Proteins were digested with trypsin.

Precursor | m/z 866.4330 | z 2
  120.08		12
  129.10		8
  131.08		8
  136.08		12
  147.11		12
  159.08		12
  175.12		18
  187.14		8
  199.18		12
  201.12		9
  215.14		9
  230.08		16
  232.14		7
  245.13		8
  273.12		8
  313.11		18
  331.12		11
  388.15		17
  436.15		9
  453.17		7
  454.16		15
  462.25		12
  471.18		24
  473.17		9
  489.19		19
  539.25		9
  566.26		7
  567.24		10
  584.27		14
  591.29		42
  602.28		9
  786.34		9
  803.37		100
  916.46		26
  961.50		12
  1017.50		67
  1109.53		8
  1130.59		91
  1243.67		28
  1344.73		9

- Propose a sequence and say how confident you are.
  SANDTIITIPDEMVGR
Confidence: 0.99

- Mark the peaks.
  y7 at 803.37; y10 at 1130.59; y9 at 1017.50; y5 at 591.29; y11 at 1243.67; y8 at 916.46; b5-H2O at 471.18; b5 at 489.19; int NDT-H2O at 313.11; y1 at 175.12; b4 at 388.15; int ND at 230.08; b6-H2O at 584.27; b2 at 159.08; y4 at 462.25; int NDT at 331.12; int TI at 215.14; int PDEM at 473.17; y7-NH3 at 786.34; y12 at 1344.73; b6 at 602.28; int TI-CO at 187.14; b3 at 273.12; a2 at 131.08; y2 at 232.14

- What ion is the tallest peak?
  m/z 803.37 = y7; the last 7 residues (PDEMVGR), charge 1+.

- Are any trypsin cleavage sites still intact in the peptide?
  Zero.

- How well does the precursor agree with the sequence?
  The calculated m/z equals 866.4327; accordingly, the error equals +0.3 ppm.

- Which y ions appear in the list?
  y1, y2, y4, y5, y7, y8, y9, y10, y11 and y12.